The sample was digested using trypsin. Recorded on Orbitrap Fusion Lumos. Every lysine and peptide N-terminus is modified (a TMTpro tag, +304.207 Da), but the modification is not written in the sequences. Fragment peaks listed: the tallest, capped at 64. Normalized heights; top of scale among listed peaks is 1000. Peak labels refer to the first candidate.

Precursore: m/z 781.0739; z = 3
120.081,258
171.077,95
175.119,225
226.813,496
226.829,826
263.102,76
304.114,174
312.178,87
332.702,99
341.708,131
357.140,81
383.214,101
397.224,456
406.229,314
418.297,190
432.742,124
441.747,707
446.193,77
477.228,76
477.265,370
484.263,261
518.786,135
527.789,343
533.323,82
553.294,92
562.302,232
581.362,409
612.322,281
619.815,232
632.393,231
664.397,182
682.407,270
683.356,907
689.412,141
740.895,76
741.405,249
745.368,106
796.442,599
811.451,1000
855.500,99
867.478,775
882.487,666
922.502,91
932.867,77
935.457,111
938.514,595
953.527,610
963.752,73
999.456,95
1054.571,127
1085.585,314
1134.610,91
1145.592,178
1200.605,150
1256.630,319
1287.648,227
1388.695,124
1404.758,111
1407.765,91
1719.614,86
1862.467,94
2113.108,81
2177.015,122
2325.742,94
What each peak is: 175.12: y1 +R, 312.18: y2 +H, 383.21: y3 +A, 484.26: y4 +T, 612.32: y5 +Q, 683.36: y6 +A, 796.44: y7 +L, 867.48: y8 +A, 938.51: y9 +A, 1085.59: y10 +F, 1200.61: y11 +D, 1287.65: y12 +S, 1388.70: y13 +T, 418.30: b1 +L, 581.36: b2 +Y, 682.41: b3 +T, 811.45: b4 +E, 882.49: b5 +A, 953.53: b6 +A, 1054.57: b7 +T, 1256.63: b9 +SD, 664.40: b3-H2O, 263.10: internal DF, 304.11: internal TSD, 120.08: imm(F)
Candidate peptides:
- LYTEAATSDFAALAQTAHR	99%
Chemical formula: C97[13C]7H162N26[15N]2O33; Mass error: -1.5 ppm; Precursor neutral mass: 2340.200 Da